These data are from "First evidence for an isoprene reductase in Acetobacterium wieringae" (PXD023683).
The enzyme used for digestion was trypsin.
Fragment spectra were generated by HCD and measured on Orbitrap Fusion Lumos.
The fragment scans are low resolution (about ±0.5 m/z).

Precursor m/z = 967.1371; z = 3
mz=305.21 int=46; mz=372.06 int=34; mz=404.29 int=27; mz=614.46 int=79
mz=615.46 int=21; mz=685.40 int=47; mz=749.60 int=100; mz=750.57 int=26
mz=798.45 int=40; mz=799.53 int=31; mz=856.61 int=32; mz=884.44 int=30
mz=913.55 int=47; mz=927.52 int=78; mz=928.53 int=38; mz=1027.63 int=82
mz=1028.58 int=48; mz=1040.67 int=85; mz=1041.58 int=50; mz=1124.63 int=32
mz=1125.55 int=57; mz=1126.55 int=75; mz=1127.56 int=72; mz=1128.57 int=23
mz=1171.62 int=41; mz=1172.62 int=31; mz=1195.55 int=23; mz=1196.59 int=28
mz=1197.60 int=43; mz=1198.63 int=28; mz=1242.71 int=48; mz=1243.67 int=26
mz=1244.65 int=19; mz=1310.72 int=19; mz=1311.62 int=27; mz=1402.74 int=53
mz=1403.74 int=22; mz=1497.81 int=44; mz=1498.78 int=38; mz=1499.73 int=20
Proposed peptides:
- LADTHFIELMAC(cam)PGGC(cam)VNGGGQPIVSAK, confident
Modifications: carbamidomethylation on C12 and carbamidomethylation on C16; Molecular formula: C124H199N35O39S3; Calculated mass: 2898.3827 Da; Backbone bonds with an ion: 16 of 27; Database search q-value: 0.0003; Order not shown by the fragments: L1-F6, P13-C16, P23-I24, S26-K28
Matched peaks: {"305.21": "y3", "372.06": "y7²⁺", "404.29": "y4", "614.46": "y6", "615.46": "y6 iso1", "685.40": "b6", "749.60": "y16²⁺", "798.45": "b7", "799.53": "y8", "856.61": "y9", "913.55": "y10", "927.52": "b8", "928.53": "b8 iso1", "1027.63": "y11", "1028.58": "y11 iso1", "1040.67": "b9", "1041.58": "b9 iso1", "1126.55": "y12", "1171.62": "b10", "1172.62": "b10 iso1", "1242.71": "b11", "1243.67": "b11 iso1", "1402.74": "b12", "1403.74": "b12 iso1", "1497.81": "y16", "1498.78": "y16 iso1"}